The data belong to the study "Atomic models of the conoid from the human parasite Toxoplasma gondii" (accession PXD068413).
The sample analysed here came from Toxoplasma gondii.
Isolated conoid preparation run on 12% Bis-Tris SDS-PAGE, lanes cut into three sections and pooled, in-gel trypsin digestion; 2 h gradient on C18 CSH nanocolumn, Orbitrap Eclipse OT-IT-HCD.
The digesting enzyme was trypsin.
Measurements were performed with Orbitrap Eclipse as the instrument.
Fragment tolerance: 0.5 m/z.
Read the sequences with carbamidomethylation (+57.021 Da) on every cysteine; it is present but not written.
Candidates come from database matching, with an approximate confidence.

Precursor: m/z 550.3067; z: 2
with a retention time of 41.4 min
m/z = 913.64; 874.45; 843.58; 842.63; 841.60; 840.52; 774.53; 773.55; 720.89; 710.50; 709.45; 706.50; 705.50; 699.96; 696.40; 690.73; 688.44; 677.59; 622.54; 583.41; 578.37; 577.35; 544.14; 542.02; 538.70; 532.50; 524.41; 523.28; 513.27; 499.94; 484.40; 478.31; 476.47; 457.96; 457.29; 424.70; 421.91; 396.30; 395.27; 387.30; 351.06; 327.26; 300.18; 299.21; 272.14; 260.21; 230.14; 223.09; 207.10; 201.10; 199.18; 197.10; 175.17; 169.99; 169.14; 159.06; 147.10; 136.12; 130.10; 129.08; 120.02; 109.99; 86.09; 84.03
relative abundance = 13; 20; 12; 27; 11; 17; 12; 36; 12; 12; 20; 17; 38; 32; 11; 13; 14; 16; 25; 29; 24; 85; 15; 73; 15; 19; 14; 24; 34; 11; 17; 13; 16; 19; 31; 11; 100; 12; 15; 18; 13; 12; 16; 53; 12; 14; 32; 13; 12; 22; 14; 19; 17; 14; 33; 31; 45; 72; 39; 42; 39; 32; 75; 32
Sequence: WAHQVFALK [near certain]
Mass error: +1.3 ppm
Share of listed intensity explained: 45%
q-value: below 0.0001
Observed mass: 1098.599 Da
Order not shown by the fragments: F6-A7
Fragment matches:
86.09,L/I immonium
109.99,H immonium
120.02,F immonium
129.08,y1-H2O+
147.10,y1+
230.14,a2+
260.21,y2+
395.27,b3+
421.91,y7++
457.29,y8++
478.31,y4+
523.28,b4+
577.35,y5+
578.37,y5+ isotope
622.54,b5+
688.44,y6-NH3+
705.50,y6+
706.50,y6+ isotope
840.52,b7+
841.60,b7+ isotope
842.63,y7+
843.58,y7+ isotope
913.64,y8+